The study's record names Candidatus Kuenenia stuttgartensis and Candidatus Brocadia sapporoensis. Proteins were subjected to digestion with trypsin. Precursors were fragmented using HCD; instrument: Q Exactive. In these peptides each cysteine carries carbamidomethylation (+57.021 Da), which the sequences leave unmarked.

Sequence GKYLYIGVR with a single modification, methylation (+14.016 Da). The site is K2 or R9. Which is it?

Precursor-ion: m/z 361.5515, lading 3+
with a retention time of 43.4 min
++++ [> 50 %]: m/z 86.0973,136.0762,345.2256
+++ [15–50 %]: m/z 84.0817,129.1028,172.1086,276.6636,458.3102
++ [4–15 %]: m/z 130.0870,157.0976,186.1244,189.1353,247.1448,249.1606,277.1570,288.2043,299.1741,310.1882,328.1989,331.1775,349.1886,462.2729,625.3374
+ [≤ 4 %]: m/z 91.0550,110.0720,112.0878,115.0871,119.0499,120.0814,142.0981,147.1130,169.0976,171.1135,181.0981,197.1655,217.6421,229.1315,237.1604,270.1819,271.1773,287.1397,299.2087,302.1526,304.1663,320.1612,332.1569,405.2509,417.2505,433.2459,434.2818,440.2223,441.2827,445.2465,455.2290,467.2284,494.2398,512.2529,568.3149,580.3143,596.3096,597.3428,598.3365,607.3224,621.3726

site: R9 | peptide: GKYLYIGVR(+14.02). Looking at b2+ at 186.1244, y3+ at 345.2256 and y4+ at 458.3102, the match is with R9, not with K2.

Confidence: 90%
What each peak is:
immonium L/I	86.0973
y3+	345.2256
immonium Y	136.0762
y1-NH3+	172.1086
internal GV-CO	129.1028
y4+	458.3102
immonium K-NH3	84.0817
b3-H2O+	331.1775
internal YL-CO	249.1606
b2+	186.1244
internal YL	277.1570
b4+	462.2729
b3+	349.1886
y3-NH3+	328.1989
internal GV	157.0976
y1+	189.1353
y2+	288.2043
b5+	625.3374
internal YIGV	433.2459
b5-H2O++	304.1663
y2-NH3+	271.1773
a5+	597.3428
y4-NH3+	441.2827
internal KYLY	568.3149
internal KYL	405.2509
y5+	621.3726
internal IG	171.1135
internal YLY	440.2223
b2-NH3+	169.0976
b4-NH3+	445.2465
internal IGV	270.1819
b5-H2O+	607.3224